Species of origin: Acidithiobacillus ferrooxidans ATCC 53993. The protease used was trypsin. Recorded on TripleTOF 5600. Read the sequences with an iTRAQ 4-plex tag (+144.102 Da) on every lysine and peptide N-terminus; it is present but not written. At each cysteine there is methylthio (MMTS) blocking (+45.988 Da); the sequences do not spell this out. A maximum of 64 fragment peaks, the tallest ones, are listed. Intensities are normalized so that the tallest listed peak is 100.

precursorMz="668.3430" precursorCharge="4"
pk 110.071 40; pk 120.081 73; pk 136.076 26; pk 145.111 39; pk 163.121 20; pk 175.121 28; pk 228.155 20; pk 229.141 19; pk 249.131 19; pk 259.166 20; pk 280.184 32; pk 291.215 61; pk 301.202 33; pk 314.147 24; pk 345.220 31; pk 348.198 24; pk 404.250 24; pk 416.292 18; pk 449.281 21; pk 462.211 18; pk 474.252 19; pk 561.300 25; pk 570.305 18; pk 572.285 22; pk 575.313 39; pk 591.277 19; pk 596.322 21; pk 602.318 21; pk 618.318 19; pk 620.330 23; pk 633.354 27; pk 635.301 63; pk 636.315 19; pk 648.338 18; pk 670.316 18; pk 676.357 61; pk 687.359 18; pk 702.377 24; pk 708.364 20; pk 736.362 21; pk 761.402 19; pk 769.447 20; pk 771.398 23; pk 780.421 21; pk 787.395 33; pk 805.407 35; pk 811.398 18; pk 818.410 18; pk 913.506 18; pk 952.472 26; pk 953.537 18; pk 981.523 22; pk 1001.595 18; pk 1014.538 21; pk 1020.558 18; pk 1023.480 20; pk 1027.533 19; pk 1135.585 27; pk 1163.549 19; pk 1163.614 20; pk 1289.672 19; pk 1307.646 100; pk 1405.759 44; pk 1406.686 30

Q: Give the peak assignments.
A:
175.121 y1
345.220 y3
575.313 y5
676.357 y6
805.407 y7
952.472 y8
635.301 b4
1020.558 b6
596.322 b8(2+)
1405.759 b10
787.395 y7-H2O
120.081 imm. F
145.111 cleaved tag

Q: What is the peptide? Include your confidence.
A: NFNDLKNGDVIEAFETTEVAR [firm]

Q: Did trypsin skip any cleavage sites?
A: The peptide has 1, after K6.